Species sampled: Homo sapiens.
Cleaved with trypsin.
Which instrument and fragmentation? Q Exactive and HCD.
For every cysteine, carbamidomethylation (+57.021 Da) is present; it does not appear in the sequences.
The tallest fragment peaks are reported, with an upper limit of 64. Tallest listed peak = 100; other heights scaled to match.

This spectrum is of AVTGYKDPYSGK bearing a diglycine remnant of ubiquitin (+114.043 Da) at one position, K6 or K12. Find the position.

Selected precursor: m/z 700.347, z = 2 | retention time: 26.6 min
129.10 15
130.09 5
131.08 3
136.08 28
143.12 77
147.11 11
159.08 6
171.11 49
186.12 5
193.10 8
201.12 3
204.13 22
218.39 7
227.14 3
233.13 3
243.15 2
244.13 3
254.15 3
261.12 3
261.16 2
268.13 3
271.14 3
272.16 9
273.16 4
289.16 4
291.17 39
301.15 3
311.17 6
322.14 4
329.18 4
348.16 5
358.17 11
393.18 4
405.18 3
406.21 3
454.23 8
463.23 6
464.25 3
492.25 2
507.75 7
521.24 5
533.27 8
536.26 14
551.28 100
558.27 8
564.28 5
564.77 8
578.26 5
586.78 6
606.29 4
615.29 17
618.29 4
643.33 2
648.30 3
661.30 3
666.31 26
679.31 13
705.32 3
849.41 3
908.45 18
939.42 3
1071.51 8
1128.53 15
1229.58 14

K6 bears the modification, and the peptide is AVTGYK(+114.04)DPYSGK. Agreement with y3 at 291.17, y5 at 551.28 and y6 at 666.31 is found for K6 but not for K12.

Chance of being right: 99%
Interpreted peaks:
- y1-H2O, 129.10
- y1-NH3, 130.09
- internal-TG-CO, 131.08
- immonium Y, 136.08
- a2, 143.12
- y1, 147.11
- internal-TG, 159.08
- b2, 171.11
- y2-H2O, 186.12
- internal-VT, 201.12
- y2, 204.13
- internal-PY-CO, 233.13
- b3-H2O, 254.15
- internal-PY, 261.12
- b3, 272.16
- y3-H2O, 273.16
- y3, 291.17
- b4-H2O, 311.17
- internal-TGY, 322.14
- b4, 329.18
- internal-PYS, 348.16
- internal-K(+114.04)D, 358.17
- internal-PYSG, 405.18
- internal-YK(+114.04), 406.21
- y4, 454.23
- internal-GYK(+114.04), 463.23
- a5, 464.25
- b5, 492.25
- internal-YK(+114.04)D, 521.24
- y5-H2O, 533.27
- y8^2+, 536.26
- y5, 551.28
- internal-TGYK(+114.04), 564.28
- y9^2+, 564.77
- internal-GYK(+114.04)D, 578.26
- y10-H2O^2+, 606.29
- y10^2+, 615.29
- b11-H2O^2+, 618.29
- y6-H2O, 648.30
- y6, 666.31
- b7, 849.41
- y7, 908.45
- y8, 1071.51
- y9, 1128.53
- y10, 1229.58